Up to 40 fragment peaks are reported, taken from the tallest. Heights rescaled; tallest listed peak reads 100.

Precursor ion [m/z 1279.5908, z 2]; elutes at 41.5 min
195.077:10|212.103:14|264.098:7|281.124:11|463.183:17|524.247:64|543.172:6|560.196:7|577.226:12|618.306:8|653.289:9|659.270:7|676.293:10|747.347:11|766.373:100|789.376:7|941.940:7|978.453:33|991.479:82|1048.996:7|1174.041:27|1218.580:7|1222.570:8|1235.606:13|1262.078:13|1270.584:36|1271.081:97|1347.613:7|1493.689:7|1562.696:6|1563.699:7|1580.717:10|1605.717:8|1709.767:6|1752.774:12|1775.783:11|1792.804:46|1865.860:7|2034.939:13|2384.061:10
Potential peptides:
1) NPSYDVLFEEETRPDLEGYER (prob. 0.99)
Formula: C112H164N28O41
Theoretical neutral mass: 2557.1609 Da
Error: +2.4 ppm
Share of listed intensity explained: 95%
Protein: Phosphoenolpyruvate carboxykinase (ATP) (pckA, B6EGP7)
Observed mass: 2557.167 Da
Stretches of unproven order: S3-Y4, F8-E9, T12-R13, P14-D15, G18-E20
Fragment matches: [(195.077, "b2-NH3"), (212.103, "b2"), (281.124, "b3-H2O"), (463.183, "int(PSYD)"), (524.247, "y4"), (560.196, "b5-NH3"), (577.226, "b5"), (618.306, "y10²⁺"), (653.289, "y5"), (659.270, "b6-NH3"), (676.293, "b6"), (747.347, "y12²⁺"), (766.373, "y6"), (789.376, "b7"), (941.940, "y15²⁺"), (978.453, "y8"), (991.479, "y16²⁺"), (1048.996, "y17²⁺"), (1174.041, "y19²⁺"), (1218.580, "y10-NH3"), (1222.570, "y20²⁺"), (1235.606, "y10"), (1270.584, "p-H2O²⁺"), (1271.081, "p-NH3²⁺"), (1347.613, "y11-NH3"), (1493.689, "y12"), (1563.699, "b13-NH3"), (1580.717, "b13"), (1605.717, "y13-NH3"), (1752.774, "y14-NH3"), (1775.783, "b15-NH3"), (1792.804, "b15"), (1865.860, "y15-NH3"), (2034.939, "b17"), (2384.061, "b20")]

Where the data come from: The sample originates from Aliivibrio salmonicida LFI1238. The sample: strain: LFI1238; medium: minimal medium with 1% beta-chitin as sole carbon source; time: mid-exponential phase. Protein digestion was performed with trypsin. The spectra come from Q Exactive, and fragmentation was by HCD.